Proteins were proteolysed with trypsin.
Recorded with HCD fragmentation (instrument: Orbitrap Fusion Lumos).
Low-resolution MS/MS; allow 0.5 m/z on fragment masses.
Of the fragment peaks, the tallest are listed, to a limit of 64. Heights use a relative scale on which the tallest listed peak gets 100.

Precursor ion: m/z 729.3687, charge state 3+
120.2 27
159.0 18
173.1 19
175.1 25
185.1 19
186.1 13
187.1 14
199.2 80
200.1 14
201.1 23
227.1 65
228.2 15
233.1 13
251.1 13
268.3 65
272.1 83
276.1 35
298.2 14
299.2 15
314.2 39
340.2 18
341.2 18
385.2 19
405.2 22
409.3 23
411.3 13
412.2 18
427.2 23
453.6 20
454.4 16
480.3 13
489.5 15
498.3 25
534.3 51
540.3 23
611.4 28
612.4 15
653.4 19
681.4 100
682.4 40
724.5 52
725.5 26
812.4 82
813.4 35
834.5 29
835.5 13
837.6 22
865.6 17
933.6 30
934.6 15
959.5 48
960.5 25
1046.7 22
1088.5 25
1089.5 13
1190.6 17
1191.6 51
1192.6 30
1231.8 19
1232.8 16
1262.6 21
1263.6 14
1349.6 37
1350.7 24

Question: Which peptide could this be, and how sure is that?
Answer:
#1 LLIAELAISACEFMFEETR: almost certain

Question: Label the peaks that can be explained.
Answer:
175.1 → y1
276.1 → y2
405.2 → y3
534.3 → y4
681.4 → y5
812.4 → y6
959.5 → y7
480.3 → y7++
1088.5 → y8
1191.6 → y9
1262.6 → y10
1349.6 → y11
227.1 → b2
340.2 → b3
411.3 → b4
540.3 → b5
653.4 → b6
724.5 → b7
837.6 → b8
498.3 → b10++
489.5 → b10-H2O++
199.2 → a2
120.2 → imm. F
682.4 → y5 13C
725.5 → b7 13C
813.4 → y6 13C
960.5 → y7 13C
1089.5 → y8 13C
1192.6 → y9 13C
1263.6 → y10 13C
1350.7 → y11 13C